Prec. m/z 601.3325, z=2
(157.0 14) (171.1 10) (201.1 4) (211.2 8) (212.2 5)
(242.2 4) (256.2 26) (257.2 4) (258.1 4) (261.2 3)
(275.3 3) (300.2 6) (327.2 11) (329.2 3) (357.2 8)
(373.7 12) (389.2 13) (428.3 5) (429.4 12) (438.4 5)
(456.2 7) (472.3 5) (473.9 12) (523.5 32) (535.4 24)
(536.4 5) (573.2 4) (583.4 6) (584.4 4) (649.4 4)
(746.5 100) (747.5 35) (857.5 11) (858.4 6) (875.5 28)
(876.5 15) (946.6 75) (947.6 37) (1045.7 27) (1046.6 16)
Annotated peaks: b2 (157.0), b3 (256.2), y2-NH3 (258.1), y2 (275.3), b4 (327.2), y6++ (373.7), a5 (428.3), y7-H2O++ (429.4), b5 (456.2), y8++ (473.9), y9++ (523.5), y4 (535.4), y4 13C (536.4), y6 (746.5), y6 13C (747.5), y7-H2O (857.5), y7 (875.5), y7 13C (876.5), y8 (946.6), y8 13C (947.6), y9 (1045.7), y9 13C (1046.6)
Leading candidate: GVVAEPNPYKK, 0.99
Mods: none
Chemical formula: C55H88N14O16
Mass error: +0.1 ppm
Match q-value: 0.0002
Neutral mass: 1200.650 Da
Order taken from the database: G1-V2, P6-N7, P8-Y9

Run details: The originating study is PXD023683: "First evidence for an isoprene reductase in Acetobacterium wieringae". Conditions of this sample: organism: enrichment culture (Acetobacterium wieringae and Comamonas sp.); material: cells; medium: H2/bicarbonate minimal medium; treatment: no isoprene; time: 10 days. Protease used: trypsin. Precursors were fragmented using HCD; instrument: Orbitrap Fusion Lumos. Low-resolution MS/MS; allow 0.5 m/z on fragment masses.